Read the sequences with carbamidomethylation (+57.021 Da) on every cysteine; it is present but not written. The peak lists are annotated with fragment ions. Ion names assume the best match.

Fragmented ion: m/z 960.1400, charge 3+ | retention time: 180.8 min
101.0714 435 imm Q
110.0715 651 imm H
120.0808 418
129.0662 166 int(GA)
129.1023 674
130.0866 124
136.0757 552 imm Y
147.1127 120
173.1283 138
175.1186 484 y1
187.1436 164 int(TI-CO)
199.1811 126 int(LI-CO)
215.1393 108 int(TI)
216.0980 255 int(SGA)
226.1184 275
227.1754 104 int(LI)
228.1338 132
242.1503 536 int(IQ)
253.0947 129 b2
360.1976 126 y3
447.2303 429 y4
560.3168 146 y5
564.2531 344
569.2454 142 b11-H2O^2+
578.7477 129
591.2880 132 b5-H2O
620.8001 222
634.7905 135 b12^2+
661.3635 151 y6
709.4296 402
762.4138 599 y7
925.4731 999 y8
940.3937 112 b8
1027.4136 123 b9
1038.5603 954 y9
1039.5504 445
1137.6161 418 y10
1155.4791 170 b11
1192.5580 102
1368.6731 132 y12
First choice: HDDKLSEDSGALIQCAVLYTTISGQR as its M+1 isotope (90%)
Mods: only the fixed ones
Monoisotopic mass: 2876.3974 Da
Backbone bonds with an ion: 15 of 25
Protein match: Protein transport protein Sec24D (SEC24D, O94855)
Position in protein: 733-758
Organism: Homo sapiens
Measured neutral mass: 2877.398 Da (M+1 peak)

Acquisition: organism=Homo sapiens. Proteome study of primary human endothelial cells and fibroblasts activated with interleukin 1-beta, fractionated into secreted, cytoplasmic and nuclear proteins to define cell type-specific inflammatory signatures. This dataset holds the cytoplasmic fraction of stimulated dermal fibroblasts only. Cells stimulated with interleukin 1-beta, fractionated into cytoplasmic protein fraction, digested for bottom-up proteomics; data-dependent acquisition on a Q Exactive orbitrap, MaxQuant label-free quantification. Sample conditions: material: primary fibroblasts; treatment: interleukin 1-beta; extract: cytoplasmic fraction; method: Q Exactive, data-dependent, label-free. The sample was digested using trypsin. Which fragmentation method? HCD.